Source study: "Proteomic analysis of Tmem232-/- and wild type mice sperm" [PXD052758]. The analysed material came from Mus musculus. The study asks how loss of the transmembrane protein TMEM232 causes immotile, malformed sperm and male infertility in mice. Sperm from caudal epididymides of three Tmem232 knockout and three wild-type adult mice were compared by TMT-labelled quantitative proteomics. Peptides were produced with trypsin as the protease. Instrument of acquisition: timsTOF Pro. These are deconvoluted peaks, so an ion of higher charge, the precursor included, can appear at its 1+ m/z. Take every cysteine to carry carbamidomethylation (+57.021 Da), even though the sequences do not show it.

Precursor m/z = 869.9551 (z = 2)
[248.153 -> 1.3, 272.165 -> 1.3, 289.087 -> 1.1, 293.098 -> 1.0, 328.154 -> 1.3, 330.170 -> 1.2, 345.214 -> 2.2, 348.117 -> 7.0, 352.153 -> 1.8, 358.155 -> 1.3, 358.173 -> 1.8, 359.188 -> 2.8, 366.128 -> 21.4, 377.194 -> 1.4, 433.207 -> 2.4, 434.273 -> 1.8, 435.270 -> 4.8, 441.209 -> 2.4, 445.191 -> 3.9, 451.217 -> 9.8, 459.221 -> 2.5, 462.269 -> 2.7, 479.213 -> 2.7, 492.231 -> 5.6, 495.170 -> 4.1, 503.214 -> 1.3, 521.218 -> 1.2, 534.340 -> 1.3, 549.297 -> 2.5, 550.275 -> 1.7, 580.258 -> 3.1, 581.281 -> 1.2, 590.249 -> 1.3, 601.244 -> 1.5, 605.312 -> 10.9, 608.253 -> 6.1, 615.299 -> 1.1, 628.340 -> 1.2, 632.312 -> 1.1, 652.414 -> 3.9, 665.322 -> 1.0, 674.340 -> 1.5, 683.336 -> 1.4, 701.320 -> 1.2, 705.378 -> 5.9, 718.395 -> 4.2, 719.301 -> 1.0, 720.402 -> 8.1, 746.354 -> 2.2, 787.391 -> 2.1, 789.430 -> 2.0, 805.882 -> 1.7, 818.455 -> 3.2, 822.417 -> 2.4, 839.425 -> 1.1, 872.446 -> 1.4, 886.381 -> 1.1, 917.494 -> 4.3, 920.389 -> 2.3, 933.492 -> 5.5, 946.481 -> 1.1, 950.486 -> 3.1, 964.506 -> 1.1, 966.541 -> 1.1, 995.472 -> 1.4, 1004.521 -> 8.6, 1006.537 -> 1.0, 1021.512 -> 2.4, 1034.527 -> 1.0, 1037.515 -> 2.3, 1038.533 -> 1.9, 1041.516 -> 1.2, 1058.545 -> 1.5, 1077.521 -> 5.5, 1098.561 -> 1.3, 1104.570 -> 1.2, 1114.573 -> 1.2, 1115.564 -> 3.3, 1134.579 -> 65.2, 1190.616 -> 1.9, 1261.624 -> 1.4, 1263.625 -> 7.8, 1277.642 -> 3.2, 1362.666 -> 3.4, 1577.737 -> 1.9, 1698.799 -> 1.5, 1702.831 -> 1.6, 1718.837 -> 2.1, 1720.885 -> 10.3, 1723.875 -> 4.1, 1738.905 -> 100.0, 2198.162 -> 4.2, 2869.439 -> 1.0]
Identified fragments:
m/z 1738.905: precursor
m/z 1134.579: b10
m/z 605.312: y5
m/z 492.231: y4
m/z 1077.521: y9
m/z 917.494: y8
m/z 718.395: y6
m/z 1277.642: y11
m/z 950.486: b8
m/z 359.188: y3-H2O
m/z 462.269: b4
m/z 549.297: b5
m/z 1021.512: b9
m/z 822.417: b7
m/z 789.430: y7
m/z 1190.616: y10
m/z 434.273: a4
Candidates, best first:
#1 KYGISLCQAILDETK (99%)
Modified residues: only the fixed ones; Precursor error: -0.8 ppm; Bonds covered: 8 of 14; From protein: Annexin A1 (Anxa1, P10107); Protein's organism: Mus musculus; Neutral mass: 1737.896 Da; Order taken from the database: K1-I4, D12-K15